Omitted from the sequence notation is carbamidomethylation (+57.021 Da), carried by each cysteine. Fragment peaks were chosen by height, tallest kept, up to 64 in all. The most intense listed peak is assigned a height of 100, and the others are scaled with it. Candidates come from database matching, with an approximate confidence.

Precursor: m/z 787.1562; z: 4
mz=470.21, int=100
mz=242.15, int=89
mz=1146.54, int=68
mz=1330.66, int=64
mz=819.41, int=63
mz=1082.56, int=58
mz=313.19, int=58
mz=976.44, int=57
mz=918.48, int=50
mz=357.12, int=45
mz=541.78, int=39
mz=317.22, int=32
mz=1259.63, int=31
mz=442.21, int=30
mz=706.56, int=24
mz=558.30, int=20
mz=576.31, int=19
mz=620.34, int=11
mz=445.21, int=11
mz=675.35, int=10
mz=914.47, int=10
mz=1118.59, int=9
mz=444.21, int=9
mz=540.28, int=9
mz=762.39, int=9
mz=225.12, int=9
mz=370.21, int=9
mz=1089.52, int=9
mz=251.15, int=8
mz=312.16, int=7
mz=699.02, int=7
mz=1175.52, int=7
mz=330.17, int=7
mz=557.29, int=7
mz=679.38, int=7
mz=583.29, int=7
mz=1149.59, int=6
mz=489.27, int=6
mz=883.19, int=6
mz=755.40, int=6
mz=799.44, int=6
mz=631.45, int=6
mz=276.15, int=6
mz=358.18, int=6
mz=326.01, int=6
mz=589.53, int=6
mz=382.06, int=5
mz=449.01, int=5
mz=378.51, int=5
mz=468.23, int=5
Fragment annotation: 276.15 -> y2 +EK, 489.27 -> y4 +NV, 675.35 -> y5 +W, 976.44 -> y8 +GED, 1089.52 -> y9 +L, 1146.54 -> y10 +G, 1259.63 -> y11 +L, 1330.66 -> y12 +A, 576.31 -> b9-NH3²⁺, 242.15 -> internal-ALG, 313.19 -> internal-IQA, 370.21 -> internal-QALG
Leading candidate: RFKRSAQFFN(+0.98)YKIQALGLGEDWNVEK, 50%; RFKRSAQ(+0.98)FFNYKIQALGLGEDWNVEK, 20%; RFKRSAQFFNYKIQ(+0.98)ALGLGEDWNVEK, 10%; RFKRSAQFFNYKIQALGLGEDWNVEK picked at isotope +1, 5%

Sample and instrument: Sample source (organism): Homo sapiens. The study tests a serum- and albumin-free culture approach for adipose-derived stem cells (ASCs) and uses it to assess how hypoxia changes the ASC proteome. ASCs from three donors were preconditioned for 24 h at 20 % or 1 % oxygen. Conditioned medium was split into a secretome (>30 kDa) and a peptidome (3–30 kDa) fraction, cell lysates gave the proteome, and each was measured in four biological replicates by label-free LC-MS/MS. Sample details: strain: primary adipose-derived stem cells; medium: StemPro E8 serum- and albumin-free medium; time: 24 h preconditioning; method: nanoUPLC C18 reversed phase, Q Exactive Plus, positive mode, label-free. Protease used: trypsin. How were the ions fragmented? By HCD.